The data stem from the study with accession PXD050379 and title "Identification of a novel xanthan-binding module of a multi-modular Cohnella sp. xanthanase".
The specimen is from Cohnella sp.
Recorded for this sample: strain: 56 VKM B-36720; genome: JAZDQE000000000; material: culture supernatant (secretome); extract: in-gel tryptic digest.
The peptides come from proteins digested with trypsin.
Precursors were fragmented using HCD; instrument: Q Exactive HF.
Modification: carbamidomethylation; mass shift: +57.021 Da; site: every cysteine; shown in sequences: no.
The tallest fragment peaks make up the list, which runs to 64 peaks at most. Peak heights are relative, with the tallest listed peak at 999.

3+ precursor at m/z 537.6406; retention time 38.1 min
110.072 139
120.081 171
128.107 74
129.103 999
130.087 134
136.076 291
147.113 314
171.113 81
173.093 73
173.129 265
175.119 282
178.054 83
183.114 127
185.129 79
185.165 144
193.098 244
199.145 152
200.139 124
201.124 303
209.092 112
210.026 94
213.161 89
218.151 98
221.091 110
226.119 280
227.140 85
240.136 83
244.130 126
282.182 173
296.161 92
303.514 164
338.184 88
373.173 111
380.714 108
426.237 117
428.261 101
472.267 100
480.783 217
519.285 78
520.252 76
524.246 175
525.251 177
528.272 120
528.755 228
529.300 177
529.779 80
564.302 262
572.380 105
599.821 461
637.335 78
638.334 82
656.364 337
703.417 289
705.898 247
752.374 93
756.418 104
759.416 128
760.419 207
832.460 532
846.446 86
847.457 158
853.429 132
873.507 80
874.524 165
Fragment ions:
imm. H	110.07
imm. F	120.08
a2+	173.13
y1+	175.12
b2-H2O+	183.11
b2+	201.12
b3-H2O+	282.18
y4+	428.26
y10++	564.30
y11++	599.82
y12++	656.36
y13++	705.90
y14++	756.42
What it could be:
#1 VTVIATGFEHKGPVR: 99%
Elemental formula: C73H119N21O20 | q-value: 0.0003 | From protein: Cell division protein FtsZ (ftsZ, A0ABT6TJY6)